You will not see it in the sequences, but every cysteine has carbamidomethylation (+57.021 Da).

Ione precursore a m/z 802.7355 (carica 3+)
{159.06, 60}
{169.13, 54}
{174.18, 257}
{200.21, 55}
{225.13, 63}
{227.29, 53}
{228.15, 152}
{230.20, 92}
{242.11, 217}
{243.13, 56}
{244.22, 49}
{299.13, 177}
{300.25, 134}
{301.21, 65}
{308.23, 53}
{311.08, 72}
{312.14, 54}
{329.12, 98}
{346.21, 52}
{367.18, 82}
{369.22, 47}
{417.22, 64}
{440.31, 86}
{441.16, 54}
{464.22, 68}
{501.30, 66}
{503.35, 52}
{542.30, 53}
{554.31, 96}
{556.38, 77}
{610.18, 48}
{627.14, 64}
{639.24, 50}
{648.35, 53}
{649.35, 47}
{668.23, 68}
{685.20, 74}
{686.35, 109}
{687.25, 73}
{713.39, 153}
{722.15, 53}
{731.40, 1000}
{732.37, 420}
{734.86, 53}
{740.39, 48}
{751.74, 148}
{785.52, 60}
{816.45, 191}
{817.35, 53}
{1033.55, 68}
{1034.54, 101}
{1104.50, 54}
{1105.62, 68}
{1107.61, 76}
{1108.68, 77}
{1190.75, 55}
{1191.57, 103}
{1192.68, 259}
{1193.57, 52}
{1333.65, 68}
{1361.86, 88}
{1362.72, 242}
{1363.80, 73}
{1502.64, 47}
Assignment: GAGLGLFCEPAPEPGHPAALYGPK
Confidence in the match: 0.90
Formula: C110H164N28O31S; Theoretical neutral mass: 2405.1838 Da; Matched intensity: 14%; Backbone bonds with an ion: 7 of 23; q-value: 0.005; Protein match: Zinc finger protein Gfi-1 (GFI1, Q99684); Location: 148-171; Taxon: Homo sapiens; Measured neutral mass: 2405.185 Da; Residues whose order the peaks leave open: G1-L4, G5-E9, P10-A11, P12-E13, P14-H16, P17-A18, A19-L20, Y21-K24
Peak identities: 299.13 [b4] | 464.22 [y4] | 554.31 [y11²⁺] | 648.35 [y6] | 751.74 [y15²⁺] | 816.45 [y8] | 817.35 [y8 isotope] | 1107.61 [y11] | 1333.65 [y13]

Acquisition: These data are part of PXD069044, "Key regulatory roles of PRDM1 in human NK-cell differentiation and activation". The specimen is from Homo sapiens. Conditions of this sample: material: primary NK cells; treatment: feeder cell co-culture; time: 28 days. Enzyme: trypsin. Fragmentation was carried out by HCD, with Orbitrap Fusion Lumos as the instrument. Fragment masses are of low resolution, good to about 0.5 m/z.